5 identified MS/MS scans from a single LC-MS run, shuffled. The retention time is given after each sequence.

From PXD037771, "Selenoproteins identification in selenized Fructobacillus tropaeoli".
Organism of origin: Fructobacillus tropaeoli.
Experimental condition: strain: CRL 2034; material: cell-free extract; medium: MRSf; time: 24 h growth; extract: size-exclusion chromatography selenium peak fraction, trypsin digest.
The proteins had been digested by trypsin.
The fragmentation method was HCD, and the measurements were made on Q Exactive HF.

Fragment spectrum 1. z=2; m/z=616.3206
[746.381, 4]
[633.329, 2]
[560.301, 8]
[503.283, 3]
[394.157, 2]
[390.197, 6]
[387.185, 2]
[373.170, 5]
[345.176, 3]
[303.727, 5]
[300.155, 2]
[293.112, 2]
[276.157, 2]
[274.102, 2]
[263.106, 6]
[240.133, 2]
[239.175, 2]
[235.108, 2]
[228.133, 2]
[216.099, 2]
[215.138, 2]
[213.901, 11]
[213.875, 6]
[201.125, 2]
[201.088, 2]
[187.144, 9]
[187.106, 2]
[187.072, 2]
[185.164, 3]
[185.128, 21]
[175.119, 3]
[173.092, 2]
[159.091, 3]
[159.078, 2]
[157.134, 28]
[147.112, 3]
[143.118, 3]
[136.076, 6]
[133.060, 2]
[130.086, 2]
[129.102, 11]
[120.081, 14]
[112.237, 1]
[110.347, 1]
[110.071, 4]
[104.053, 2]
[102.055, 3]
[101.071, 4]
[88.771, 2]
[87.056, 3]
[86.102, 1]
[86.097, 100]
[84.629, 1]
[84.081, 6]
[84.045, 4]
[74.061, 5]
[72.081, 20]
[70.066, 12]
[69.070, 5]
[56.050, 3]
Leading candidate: IASDVWGLNEK
Match confidence: very strong
Labelled peaks: 72.081 imm(V), 84.045 imm(E-H2O), 84.081 imm(K-NH3), 86.097 imm(L/I), 87.056 imm(N), 102.055 imm(E), 129.102 y1-H2O, 130.086 y1-NH3, 147.112 y1, 157.134 a2, 159.078 internal AS, 159.091 imm(W), 185.128 b2, 228.133 internal LN, 274.102 internal ASD, 276.157 y2, 373.170 y3-NH3, 387.185 b4, 390.197 y3, 503.283 y4, 560.301 y5, 746.381 y6
RT: 52.3 min

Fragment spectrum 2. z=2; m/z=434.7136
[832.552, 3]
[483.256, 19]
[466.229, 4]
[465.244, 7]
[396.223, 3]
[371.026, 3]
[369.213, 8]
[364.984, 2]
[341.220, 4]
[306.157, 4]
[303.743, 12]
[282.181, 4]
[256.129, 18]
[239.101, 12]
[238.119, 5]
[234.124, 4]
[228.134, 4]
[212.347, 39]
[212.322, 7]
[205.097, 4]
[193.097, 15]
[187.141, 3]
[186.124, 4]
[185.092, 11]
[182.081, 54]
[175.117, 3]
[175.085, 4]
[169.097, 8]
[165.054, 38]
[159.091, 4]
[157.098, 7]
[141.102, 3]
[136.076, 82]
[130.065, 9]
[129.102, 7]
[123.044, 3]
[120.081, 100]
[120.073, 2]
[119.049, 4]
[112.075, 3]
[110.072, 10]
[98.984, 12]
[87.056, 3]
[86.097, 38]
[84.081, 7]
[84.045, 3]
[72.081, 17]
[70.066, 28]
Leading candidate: SPALNFGY
Match confidence: very strong
Labelled peaks: 70.066 imm(P), 86.097 imm(L/I), 87.056 imm(N), 120.081 imm(F), 136.076 imm(Y), 141.102 internal PA-CO, 157.098 a2, 169.097 internal PA, 182.081 y1, 185.092 b2, 205.097 internal FG, 228.134 a3, 238.119 b3-H2O, 239.101 y2, 256.129 b3, 282.181 internal PAL, 341.220 a4, 369.213 b4, 396.223 internal PALN, 465.244 b5-H2O, 466.229 b5-NH3, 483.256 b5
RT: 60.2 min

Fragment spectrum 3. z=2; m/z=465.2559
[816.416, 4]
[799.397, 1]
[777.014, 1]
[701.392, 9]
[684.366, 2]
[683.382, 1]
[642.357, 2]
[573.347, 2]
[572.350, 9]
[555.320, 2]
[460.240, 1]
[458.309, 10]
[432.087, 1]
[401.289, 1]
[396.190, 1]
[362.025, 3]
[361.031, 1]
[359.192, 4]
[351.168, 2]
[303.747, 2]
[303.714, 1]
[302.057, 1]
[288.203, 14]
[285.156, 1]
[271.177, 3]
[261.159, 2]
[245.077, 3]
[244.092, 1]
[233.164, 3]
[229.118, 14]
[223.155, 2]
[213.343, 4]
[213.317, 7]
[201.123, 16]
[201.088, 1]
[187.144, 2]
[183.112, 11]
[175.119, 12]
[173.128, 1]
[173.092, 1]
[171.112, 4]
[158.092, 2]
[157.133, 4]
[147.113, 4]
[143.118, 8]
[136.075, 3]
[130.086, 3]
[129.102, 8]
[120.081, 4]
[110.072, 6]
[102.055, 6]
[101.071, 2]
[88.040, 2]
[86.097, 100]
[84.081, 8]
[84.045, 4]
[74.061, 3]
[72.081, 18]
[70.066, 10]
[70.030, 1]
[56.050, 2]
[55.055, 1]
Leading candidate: LDENGIIR
Match confidence: very strong
Labelled peaks: 84.045 imm(E-H2O), 86.097 imm(L/I), 88.040 imm(D), 102.055 imm(E), 143.118 internal GI-CO, 158.092 y1-NH3, 171.112 internal GI, 175.119 y1, 201.123 a2, 229.118 b2, 244.092 internal EN, 245.077 internal DE, 271.177 y2-NH3, 285.156 internal NGI, 288.203 y2, 401.289 y3, 458.309 y4, 555.320 y5-NH3, 572.350 y5, 683.382 y6-H2O, 684.366 y6-NH3, 701.392 y6, 799.397 y7-NH3, 816.416 y7
RT: 42.9 min

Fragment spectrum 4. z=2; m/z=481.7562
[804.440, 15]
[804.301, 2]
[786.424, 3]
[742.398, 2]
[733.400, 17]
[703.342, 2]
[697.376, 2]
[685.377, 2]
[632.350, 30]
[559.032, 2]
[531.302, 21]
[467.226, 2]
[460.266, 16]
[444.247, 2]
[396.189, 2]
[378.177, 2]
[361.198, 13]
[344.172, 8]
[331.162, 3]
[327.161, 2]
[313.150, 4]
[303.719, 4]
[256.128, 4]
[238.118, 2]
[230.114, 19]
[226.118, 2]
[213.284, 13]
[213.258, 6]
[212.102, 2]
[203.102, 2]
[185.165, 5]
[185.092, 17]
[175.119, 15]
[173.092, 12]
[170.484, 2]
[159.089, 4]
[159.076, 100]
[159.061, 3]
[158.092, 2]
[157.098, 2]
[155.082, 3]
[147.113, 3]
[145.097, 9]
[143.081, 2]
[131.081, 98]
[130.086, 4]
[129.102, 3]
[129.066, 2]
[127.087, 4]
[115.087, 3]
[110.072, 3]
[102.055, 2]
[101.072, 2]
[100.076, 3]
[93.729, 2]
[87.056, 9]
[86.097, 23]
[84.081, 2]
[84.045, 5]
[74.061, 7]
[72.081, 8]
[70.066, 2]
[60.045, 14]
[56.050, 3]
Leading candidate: SAATTAVWR
Match confidence: very strong
Labelled peaks: 60.045 a1, 72.081 imm(V), 74.061 imm(T), 115.087 internal AA-CO, 131.081 a2, 143.081 internal AA, 145.097 internal AT-CO, 155.082 internal AT-H2O, 158.092 y1-NH3, 159.076 b2, 159.089 imm(W), 173.092 internal AT, 175.119 y1, 185.092 internal TT-H2O, 203.102 internal TT, 212.102 b3-H2O, 230.114 b3, 313.150 b4-H2O, 331.162 b4, 344.172 y2-NH3, 361.198 y2, 460.266 y3, 531.302 y4, 632.350 y5, 733.400 y6, 786.424 y7-H2O, 804.440 y7
RT: 41.8 min

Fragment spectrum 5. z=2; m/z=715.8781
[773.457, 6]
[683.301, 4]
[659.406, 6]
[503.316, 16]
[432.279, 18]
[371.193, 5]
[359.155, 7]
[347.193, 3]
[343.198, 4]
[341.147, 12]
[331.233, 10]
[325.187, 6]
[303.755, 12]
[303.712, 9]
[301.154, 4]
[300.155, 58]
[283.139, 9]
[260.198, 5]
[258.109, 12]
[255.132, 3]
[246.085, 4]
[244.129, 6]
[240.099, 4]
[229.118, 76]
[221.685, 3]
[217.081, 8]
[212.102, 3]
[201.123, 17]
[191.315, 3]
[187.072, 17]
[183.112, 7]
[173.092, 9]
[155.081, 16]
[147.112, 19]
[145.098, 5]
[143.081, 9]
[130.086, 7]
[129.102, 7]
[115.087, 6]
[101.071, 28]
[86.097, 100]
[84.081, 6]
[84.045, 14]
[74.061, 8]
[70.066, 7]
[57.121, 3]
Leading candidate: IDAATDANGVATALK
Match confidence: very strong
Labelled peaks: 74.061 imm(T), 84.081 imm(K-NH3), 86.097 imm(L/I), 115.087 internal AA-CO, 129.102 y1-H2O, 130.086 y1-NH3, 143.081 internal AA, 145.098 internal AT-CO, 147.112 y1, 155.081 internal AT-H2O, 173.092 internal AT, 187.072 internal DA, 201.123 a2, 217.081 internal TD, 229.118 b2, 244.129 internal AAT, 258.109 internal DAA, 260.198 y2, 300.155 b3, 331.233 y3, 343.198 a4, 359.155 internal DAAT, 371.193 b4, 432.279 y4, 503.316 y5, 659.406 y7, 773.457 y8
RT: 48.1 min